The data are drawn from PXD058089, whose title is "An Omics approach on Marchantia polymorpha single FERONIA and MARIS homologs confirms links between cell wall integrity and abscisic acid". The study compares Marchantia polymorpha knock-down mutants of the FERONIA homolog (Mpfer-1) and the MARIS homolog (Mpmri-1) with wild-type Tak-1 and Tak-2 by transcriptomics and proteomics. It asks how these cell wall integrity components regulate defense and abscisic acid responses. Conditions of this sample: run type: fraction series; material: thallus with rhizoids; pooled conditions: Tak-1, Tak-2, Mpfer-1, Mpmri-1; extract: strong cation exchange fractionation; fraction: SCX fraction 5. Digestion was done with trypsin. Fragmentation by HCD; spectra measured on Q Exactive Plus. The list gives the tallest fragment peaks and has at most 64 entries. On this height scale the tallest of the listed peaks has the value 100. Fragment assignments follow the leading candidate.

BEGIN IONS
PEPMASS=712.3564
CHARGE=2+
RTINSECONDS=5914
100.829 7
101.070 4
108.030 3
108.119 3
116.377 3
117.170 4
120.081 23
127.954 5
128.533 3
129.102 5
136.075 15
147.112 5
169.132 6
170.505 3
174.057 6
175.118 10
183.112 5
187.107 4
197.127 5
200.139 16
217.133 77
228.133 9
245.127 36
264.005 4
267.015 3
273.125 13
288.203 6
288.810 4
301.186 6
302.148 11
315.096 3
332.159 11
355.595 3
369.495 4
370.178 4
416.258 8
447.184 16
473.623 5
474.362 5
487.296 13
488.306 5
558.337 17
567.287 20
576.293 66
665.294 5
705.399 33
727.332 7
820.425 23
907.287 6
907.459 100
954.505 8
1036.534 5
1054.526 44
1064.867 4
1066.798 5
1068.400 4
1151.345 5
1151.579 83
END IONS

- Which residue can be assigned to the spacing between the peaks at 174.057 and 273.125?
  Observed difference: 99.068. Matching residue: valine (V). Residue mass: 99.068.

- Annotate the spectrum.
  101.070 = imm. Q | 120.081 = imm. F | 169.132 = internal VP-28 | 174.057 = b1 | 175.118 = y1 | 197.127 = internal VP | 245.127 = a2 | 273.125 = b2 | 288.203 = y2 | 332.159 = internal PFS | 370.178 = b3 | 416.258 = y3 | 447.184 = internal PFSD | 487.296 = y4 | 558.337 = y5 | 567.287 = y10-18^2 | 576.293 = y10^2 | 665.294 = internal PFSDFA | 705.399 = y6 | 820.425 = y7 | 907.459 = y8 | 1054.526 = y9 | 1151.579 = y10

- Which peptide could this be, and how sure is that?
  (ac)-MVPFSDFAAQLR (firm)

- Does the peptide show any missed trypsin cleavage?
  Missed cleavages: none.

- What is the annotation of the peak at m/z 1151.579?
  The peak at m/z 1151.579 belongs to y10, i.e. the last 10 residues (PFSDFAAQLR), charge 1+.